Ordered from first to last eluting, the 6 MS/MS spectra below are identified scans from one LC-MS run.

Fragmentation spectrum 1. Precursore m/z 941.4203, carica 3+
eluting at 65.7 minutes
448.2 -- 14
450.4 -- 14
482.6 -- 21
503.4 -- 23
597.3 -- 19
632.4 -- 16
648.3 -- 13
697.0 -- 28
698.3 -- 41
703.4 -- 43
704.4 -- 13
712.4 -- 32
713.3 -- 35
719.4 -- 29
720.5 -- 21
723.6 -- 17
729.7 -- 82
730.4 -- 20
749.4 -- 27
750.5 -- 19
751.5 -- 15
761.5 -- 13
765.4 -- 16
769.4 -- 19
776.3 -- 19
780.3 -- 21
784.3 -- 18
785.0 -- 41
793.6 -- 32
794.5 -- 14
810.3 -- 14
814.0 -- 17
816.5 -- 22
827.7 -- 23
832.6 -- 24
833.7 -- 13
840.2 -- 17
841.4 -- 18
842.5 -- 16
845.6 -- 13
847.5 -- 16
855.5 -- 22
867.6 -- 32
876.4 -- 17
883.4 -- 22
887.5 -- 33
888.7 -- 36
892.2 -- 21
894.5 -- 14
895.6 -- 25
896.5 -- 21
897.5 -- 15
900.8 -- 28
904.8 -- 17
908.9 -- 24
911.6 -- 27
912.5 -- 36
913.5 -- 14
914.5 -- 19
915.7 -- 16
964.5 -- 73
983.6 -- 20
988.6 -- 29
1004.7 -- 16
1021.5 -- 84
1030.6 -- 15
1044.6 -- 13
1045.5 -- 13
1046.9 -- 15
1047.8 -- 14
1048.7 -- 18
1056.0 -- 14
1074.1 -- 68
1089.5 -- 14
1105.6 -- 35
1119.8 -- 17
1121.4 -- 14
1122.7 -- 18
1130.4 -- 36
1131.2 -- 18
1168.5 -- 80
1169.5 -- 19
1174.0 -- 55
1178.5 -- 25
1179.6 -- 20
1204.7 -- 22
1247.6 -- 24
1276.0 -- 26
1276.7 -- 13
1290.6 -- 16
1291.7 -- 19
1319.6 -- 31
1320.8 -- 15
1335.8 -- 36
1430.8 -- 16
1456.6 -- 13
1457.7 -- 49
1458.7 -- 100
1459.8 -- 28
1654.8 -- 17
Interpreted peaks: {"648.3": "y5-H2O or a7", "697.0": "b13^2", "780.3": "y7", "867.6": "y8", "908.9": "y16^2", "912.5": "y25^3", "964.5": "y9", "988.6": "b10-H2O", "1021.5": "y10", "1030.6": "y18^2", "1074.1": "y19^2", "1122.7": "b22^2", "1130.4": "y20^2", "1168.5": "y11", "1169.5": "y11 isotope", "1174.0": "y21^2", "1247.6": "y22^2", "1276.0": "y23^2", "1319.6": "y24^2", "1430.8": "y13", "1654.8": "b15"}
Sequence: SPSGFSISQDRDDYVFGPSGGSSWMR, confident
Error: -0.4 ppm | Residues the ladder does not order: Q9-D10, R11-D13, Y14-V15, G20-S22, S23-R26

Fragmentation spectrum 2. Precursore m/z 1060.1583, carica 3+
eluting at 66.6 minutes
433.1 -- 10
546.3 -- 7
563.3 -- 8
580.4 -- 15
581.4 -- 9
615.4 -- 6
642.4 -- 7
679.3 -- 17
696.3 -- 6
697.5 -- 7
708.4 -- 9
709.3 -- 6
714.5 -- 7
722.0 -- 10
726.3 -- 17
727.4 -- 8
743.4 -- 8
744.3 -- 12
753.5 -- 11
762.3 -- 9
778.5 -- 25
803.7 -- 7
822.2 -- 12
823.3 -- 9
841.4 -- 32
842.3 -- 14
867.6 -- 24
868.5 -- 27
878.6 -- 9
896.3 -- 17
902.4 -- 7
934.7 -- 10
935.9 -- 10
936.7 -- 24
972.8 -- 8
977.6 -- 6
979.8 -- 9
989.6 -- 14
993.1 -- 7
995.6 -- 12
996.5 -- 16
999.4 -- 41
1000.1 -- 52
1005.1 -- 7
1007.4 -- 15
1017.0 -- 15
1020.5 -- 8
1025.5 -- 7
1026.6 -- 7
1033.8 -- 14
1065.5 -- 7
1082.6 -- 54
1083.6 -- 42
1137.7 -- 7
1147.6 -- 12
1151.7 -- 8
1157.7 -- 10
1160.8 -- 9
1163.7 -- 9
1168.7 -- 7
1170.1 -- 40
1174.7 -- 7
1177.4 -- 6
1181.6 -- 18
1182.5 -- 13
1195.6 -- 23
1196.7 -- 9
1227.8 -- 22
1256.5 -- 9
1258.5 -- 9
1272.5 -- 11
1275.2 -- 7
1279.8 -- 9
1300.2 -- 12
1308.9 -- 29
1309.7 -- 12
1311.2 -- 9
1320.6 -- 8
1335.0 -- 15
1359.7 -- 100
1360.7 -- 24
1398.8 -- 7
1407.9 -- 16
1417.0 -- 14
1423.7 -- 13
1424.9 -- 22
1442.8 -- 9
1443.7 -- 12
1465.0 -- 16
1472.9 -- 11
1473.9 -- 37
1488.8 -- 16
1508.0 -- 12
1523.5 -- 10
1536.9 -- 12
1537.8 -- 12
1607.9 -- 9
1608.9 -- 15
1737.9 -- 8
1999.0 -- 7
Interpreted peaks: {"546.3": "b5-NH3", "563.3": "b5", "708.4": "b6-H2O", "722.0": "y13^2", "726.3": "b6", "727.4": "b6 isotope", "753.5": "y7", "822.2": "y15^2", "841.4": "b7", "842.3": "b7 isotope", "867.6": "y8", "878.6": "y16^2", "977.6": "y9-H2O", "995.6": "y9", "999.4": "b17^2", "1065.5": "y10-NH3", "1082.6": "y10", "1083.6": "y10 isotope", "1147.6": "b20-H2O^2", "1160.8": "y21-H2O^2", "1163.7": "y11-H2O", "1181.6": "y11", "1182.5": "y11 isotope", "1195.6": "b10", "1196.7": "b10 isotope", "1308.9": "y23^2", "1407.9": "b25-H2O^2", "1417.0": "b25^2", "1423.7": "b12", "1442.8": "y13", "1536.9": "b13", "1537.8": "b13 isotope", "1607.9": "b14", "1737.9": "y16-H2O"}
Sequence: TLGYQYDPEQLDLAENM(ox)VSQNDGSFISK, confident
Error: +2.6 ppm | Residues the ladder does not order: T1-Q5, P8-Q10, L11-D12, N16-M17, D22-F25, I26-K28

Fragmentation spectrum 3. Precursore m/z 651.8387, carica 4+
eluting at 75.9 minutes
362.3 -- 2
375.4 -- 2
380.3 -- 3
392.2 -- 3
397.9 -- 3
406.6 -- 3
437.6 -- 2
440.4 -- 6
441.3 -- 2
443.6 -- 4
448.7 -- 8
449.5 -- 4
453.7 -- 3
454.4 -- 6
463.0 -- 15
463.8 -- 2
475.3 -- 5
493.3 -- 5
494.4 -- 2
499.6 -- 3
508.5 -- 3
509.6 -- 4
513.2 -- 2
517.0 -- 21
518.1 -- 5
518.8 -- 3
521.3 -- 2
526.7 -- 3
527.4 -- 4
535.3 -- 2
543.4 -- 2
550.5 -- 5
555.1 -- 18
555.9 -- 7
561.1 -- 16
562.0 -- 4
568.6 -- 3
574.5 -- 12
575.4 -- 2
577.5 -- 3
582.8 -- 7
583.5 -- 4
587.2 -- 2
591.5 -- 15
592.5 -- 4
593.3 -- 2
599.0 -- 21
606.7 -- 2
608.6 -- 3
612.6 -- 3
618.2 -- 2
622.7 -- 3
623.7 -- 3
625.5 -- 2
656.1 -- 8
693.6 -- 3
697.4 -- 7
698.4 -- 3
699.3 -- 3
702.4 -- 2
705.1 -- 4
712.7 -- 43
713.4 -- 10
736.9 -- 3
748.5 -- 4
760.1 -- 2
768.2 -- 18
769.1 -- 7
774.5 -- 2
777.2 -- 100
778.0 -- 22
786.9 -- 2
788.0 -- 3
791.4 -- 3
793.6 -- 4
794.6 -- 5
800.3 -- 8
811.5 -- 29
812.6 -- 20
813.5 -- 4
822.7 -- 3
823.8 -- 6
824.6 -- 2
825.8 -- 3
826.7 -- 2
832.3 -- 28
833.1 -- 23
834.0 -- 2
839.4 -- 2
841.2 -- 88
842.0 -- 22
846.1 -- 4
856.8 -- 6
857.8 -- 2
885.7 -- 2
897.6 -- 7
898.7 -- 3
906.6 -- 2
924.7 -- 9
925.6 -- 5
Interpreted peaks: {"380.3": "b3", "463.0": "b8^2", "493.3": "b4", "494.4": "b4 isotope", "517.0": "y8^2", "561.1": "y13^3", "574.5": "y9^2", "591.5": "b10^2", "599.0": "y14^3", "656.1": "y10^2 or y16^3", "697.4": "b6", "698.4": "b6 isotope", "712.7": "y11^2", "748.5": "y6", "777.2": "y12^2", "811.5": "b7", "841.2": "y13^2", "924.7": "b8", "925.6": "b8 isotope"}
Sequence: EHIIFGNIQEIYDFHNNIFLK, confident
Error: +3.2 ppm | Residues the ladder does not order: E1-I3, F5-G6, I11-Y12, F14-H15, N16-K21

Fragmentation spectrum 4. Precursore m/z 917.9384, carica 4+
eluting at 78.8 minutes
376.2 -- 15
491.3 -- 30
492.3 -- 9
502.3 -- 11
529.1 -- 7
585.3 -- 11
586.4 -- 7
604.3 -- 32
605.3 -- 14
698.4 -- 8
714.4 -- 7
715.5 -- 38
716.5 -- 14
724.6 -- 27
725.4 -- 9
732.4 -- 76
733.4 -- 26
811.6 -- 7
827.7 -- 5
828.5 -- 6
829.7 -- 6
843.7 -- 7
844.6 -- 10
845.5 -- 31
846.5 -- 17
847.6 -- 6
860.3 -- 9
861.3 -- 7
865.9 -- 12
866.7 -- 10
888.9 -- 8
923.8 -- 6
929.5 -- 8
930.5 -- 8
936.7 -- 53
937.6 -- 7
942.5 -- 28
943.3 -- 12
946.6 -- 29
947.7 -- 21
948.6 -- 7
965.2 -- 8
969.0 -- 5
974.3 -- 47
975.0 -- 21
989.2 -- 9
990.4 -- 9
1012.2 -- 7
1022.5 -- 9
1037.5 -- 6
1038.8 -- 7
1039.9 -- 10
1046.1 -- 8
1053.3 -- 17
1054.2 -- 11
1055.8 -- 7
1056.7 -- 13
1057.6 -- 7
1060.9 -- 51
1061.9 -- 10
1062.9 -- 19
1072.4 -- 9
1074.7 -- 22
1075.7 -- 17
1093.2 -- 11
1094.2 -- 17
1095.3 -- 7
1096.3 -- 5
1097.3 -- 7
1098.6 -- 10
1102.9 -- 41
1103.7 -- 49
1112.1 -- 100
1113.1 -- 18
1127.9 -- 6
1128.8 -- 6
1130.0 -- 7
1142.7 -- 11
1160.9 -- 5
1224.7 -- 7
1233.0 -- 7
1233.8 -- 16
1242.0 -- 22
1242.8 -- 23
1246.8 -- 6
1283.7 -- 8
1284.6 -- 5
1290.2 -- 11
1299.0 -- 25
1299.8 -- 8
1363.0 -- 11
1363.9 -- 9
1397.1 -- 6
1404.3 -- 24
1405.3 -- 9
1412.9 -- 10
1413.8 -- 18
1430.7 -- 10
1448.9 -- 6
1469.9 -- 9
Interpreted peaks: {"376.2": "y3", "491.3": "y4", "492.3": "y4 isotope", "604.3": "y5", "605.3": "y5 isotope", "714.4": "y6-H2O", "724.6": "y12^2", "732.4": "y6", "733.4": "y6 isotope", "828.5": "y7-NH3", "845.5": "y7", "846.5": "y7 isotope", "860.3": "b8", "861.3": "b8 isotope", "888.9": "y15^2", "929.5": "y8-NH3", "946.6": "y8", "947.7": "y8 isotope", "975.0": "y24^3", "1074.7": "y9", "1075.7": "y9 isotope", "1283.7": "b11", "1284.6": "b11 isotope", "1412.9": "b24^2", "1430.7": "y12-NH3"}
Sequence: MDLSGNEIEYMEPHVFETVPYLQTLQLDSNR, confident
Error: +1.9 ppm | Organism: Mus musculus | Residues the ladder does not order: M1-E7, E9-M11, E12-F16, E17-V19, P20-L22, S29-R31

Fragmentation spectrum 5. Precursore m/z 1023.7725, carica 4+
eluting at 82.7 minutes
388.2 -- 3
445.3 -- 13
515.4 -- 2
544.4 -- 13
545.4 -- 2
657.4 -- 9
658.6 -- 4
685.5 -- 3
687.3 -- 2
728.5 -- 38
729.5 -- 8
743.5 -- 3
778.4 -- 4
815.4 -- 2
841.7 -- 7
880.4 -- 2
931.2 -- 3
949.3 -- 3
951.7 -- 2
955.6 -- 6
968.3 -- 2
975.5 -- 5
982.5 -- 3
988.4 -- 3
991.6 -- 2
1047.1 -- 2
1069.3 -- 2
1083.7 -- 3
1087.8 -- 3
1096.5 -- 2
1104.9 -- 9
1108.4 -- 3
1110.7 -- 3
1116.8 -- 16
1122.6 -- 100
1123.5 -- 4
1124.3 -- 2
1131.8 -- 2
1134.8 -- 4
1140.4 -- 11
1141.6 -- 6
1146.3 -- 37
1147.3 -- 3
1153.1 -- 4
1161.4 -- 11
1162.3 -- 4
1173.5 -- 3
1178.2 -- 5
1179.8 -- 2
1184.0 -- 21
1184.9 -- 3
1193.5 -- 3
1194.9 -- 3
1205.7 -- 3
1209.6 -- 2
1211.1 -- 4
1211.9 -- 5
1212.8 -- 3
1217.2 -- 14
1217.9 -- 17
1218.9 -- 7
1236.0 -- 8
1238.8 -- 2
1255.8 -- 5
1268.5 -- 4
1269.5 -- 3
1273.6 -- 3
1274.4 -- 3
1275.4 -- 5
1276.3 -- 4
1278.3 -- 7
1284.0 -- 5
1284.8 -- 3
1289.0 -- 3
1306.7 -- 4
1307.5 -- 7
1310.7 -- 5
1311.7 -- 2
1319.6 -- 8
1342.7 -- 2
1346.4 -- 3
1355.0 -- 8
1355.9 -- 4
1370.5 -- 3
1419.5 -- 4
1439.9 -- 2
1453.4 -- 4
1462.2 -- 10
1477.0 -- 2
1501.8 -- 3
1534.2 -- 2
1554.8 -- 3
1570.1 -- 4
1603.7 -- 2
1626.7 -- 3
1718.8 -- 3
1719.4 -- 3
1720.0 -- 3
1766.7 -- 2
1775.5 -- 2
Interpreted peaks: {"388.2": "y3", "445.3": "y4", "544.4": "y5", "545.4": "y5 isotope", "657.4": "y6", "658.6": "y6 isotope", "687.3": "b6", "728.5": "y7", "729.5": "y7 isotope", "815.4": "b7", "841.7": "y8", "955.6": "y9", "982.5": "b9-H2O", "1104.9": "b20^2", "1146.3": "b32^3", "1161.4": "b21^2", "1255.8": "y12"}
Sequence: EQGQPFQGQLSGLYYNGLKVLNMAAENDANIAIVGNVR, confident
Error: +1.8 ppm | Residues the ladder does not order: E1-F6, G8-V20, N22-E26, N27-A29, N36-R38

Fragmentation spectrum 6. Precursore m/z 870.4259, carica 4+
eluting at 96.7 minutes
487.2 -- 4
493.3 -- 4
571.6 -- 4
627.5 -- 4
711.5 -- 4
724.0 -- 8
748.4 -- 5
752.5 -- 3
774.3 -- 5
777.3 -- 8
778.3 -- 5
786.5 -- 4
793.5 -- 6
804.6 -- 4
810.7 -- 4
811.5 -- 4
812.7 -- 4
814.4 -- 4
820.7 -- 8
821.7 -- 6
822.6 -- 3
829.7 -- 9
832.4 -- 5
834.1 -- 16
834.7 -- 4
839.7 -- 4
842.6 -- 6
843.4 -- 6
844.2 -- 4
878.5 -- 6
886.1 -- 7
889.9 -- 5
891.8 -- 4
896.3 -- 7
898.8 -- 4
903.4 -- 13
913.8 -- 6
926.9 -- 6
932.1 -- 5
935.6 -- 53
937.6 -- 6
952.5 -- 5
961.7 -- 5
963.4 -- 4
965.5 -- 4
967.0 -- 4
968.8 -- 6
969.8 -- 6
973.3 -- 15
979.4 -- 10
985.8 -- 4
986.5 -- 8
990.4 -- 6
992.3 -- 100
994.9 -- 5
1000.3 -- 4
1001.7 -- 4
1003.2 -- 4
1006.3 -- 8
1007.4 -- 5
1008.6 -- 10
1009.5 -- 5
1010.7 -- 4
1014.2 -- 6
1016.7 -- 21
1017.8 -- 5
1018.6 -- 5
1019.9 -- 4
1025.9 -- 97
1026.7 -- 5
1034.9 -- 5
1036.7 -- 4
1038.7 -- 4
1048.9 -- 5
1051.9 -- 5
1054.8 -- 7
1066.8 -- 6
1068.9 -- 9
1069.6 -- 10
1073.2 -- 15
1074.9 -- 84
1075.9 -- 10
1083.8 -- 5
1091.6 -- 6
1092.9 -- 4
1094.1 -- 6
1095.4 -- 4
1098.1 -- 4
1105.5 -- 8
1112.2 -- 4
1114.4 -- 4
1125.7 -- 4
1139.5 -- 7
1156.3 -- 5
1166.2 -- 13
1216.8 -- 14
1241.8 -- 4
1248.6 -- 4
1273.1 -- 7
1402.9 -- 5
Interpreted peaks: {"493.3": "y4", "834.1": "b21^3", "973.3": "y24^3", "979.4": "y9", "992.3": "y25^3", "1016.7": "y17^2", "1025.9": "y26^3", "1068.9": "b28^3 or y27-H2O^3", "1073.2": "y18^2", "1074.9": "y27^3", "1139.5": "y10", "1166.2": "y19^2", "1216.8": "y20^2"}
Sequence: AGQFTGLMQLTWLYLDHNHIC(cam)SVQGDAFQK, confident
Error: +4.2 ppm | Residues the ladder does not order: A1-Q3, L7-L10, Y14-I20, S22-D26, A27-K30

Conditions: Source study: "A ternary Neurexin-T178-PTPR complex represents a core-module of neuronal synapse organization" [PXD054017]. The study's record names Mus musculus and Rattus norvegicus. The sample: material: brain membrane fraction; treatment: affinity purification with anti-NRX1-3; method: Orbitrap Elite, CID top10. Digestion was done with trypsin. Frag. method: CID. MS2 resolution: low (0.5 m/z tolerance).